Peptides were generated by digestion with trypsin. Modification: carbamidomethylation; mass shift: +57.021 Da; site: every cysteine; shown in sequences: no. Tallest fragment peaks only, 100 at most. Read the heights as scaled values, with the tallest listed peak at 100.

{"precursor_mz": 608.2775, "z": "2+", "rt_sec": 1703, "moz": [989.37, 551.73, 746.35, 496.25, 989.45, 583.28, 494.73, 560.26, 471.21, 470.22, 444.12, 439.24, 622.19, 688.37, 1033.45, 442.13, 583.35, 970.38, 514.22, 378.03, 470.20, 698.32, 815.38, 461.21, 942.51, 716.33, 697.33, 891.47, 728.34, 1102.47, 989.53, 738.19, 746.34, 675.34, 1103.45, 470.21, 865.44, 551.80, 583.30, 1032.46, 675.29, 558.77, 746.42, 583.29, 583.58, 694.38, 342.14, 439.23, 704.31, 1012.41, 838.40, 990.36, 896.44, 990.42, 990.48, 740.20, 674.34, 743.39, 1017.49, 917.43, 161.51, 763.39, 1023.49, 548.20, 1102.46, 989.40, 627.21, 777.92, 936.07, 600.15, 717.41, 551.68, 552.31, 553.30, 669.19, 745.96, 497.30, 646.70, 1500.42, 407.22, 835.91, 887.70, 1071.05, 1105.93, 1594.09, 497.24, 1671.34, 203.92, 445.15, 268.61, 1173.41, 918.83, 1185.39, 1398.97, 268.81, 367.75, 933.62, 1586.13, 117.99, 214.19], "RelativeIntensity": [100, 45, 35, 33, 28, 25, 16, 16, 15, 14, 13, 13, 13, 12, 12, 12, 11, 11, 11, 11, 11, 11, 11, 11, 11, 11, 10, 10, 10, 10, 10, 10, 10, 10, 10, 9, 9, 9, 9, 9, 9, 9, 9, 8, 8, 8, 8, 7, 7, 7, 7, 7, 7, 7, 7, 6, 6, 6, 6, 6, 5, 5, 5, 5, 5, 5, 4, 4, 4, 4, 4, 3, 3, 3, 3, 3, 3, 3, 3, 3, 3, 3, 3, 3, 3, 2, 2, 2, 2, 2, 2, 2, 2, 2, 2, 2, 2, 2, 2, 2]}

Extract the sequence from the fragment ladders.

The precursor, m/z 608.2775 with charge state 2+, has neutral mass 1214.540 Da.

The y-ion series, read from the C-terminus, with a start of 19.018 (water plus a proton):
y? 439.23: +420.21 = an unassigned stretch
y? 496.25: +57.02 = G
y? 583.28: +87.03 = S
y? 746.35: +163.07 = Y
y? 989.37: +243.02 = Y(+79.97)
y? 1102.46: +113.09 = L/I
Subtract the last y ion from the whole peptide (MH+): 113.09 = L/I

Result: LLY(ph)YSG{420.21}, incomplete where a mass is shown. L = Leu or Ile.

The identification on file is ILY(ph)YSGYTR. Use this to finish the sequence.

The gap of 420.21 is YTR, calculated 420.212.
Calculated mass 1214.537 Da; observed 1214.540 Da.

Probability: 0.99
Labelled peaks: 439.23 is y3, 496.25 is y4, 583.28 is y5, 746.35 is y6, 989.37 is y7, 1102.46 is y8, 551.73 is y8²⁺, 470.21 is b3, 728.34 is y6-H2O